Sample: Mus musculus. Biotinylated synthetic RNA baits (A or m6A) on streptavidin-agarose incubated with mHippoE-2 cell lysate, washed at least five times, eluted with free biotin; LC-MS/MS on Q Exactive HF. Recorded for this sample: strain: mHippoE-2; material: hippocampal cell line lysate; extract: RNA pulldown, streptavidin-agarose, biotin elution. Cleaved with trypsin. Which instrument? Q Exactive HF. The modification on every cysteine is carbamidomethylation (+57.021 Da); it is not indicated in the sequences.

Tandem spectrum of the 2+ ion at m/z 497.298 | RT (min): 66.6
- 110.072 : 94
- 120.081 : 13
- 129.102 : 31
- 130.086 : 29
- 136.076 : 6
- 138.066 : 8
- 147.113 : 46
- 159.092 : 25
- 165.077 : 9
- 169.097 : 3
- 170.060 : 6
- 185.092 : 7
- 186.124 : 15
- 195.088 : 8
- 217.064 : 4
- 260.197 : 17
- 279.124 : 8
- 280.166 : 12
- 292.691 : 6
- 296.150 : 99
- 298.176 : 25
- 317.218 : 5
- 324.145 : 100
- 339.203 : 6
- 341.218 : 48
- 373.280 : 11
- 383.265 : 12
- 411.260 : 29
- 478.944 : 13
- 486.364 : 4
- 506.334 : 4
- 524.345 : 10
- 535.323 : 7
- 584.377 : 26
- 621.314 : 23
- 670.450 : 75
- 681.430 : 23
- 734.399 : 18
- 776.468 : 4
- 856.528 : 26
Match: HWPSILLK - confident
Formula: C49H76N12O10
Share of listed intensity explained: 74%
Bond coverage: 6 of 7
From protein: tRNA 2'-phosphotransferase 1 (Trpt1, Q8K3A2)
Neutral mass: 992.581 Da
Residues whose order the peaks leave open: P3-S4
Fragment matches:
m/z 147.113: y1
m/z 260.197: y2
m/z 373.280: y3
m/z 486.364: y4
m/z 670.450: y6
m/z 856.528: y7
m/z 324.145: b2
m/z 621.314: b5
m/z 734.399: b6
m/z 129.102: y1-H2O
m/z 130.086: y1-NH3
m/z 296.150: a2
m/z 185.092: int PS
m/z 280.166: int PSI-H2O
m/z 298.176: int PSI
m/z 411.260: int PSIL
m/z 524.345: int PSILL
m/z 110.072: immonium H
m/z 159.092: immonium W